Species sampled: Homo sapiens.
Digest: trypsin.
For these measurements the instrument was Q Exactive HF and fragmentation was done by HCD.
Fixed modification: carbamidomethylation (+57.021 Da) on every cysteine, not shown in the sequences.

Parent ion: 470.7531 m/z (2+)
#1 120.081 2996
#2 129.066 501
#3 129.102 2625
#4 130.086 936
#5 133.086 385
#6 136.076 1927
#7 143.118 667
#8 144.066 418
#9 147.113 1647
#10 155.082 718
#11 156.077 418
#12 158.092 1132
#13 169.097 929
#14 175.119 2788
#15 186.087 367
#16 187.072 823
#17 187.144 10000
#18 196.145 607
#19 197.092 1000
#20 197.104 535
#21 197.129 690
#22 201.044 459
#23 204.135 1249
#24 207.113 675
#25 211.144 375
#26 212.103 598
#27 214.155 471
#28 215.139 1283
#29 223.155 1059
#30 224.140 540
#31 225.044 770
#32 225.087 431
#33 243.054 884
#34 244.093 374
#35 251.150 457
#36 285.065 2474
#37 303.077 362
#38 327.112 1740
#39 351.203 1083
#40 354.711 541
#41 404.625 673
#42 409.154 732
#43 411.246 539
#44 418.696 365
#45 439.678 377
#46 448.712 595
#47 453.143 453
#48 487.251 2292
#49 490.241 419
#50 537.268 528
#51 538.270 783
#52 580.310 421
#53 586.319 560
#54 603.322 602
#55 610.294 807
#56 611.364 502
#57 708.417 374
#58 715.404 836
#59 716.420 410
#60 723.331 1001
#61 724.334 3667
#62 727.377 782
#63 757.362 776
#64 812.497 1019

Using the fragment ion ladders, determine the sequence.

Neutral mass 939.492 Da (precursor m/z 470.7531, 2+).

y series from the C-terminal end, starting value H2O + H+ (19.018):
y1 175.119: +156.101 = R
y(n) 580.310: +405.191 = an unread stretch
y(n) 727.377: +147.067 = F
Going from the last y ion to the whole peptide (MH+): 213.12 = a gap, perhaps G + R, or N + V

b ladder as read from the N-terminus, with a proton (1.007) as the base:
b(n) 490.241: +489.234 = an unread stretch
b(n) 603.322: +113.081 = L/I
Step from the last b ion to MH+ less water: 319.17 = a gap, perhaps R + Y

Joining the ladders at b 490.241 and y 580.310: 129.04 = E
Joining the ladders at b 603.322 and y 175.119: 163.07 = Y

What the steps support is {213.12}FELYR; they leave the rest open. Read L as L or I.

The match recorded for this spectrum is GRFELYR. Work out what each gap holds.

The gap of 213.12 is GR, calculated 213.123.
Its calculated mass is 939.493 Da, and the precursor gives 939.492.

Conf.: 99%
Matched peaks:
120.081  Imm-F
136.076  Imm-Y
158.092  y1-NH3
175.119  y1
197.104  b2-NH3
490.241  b4
580.310  y4
603.322  b5
727.377  y5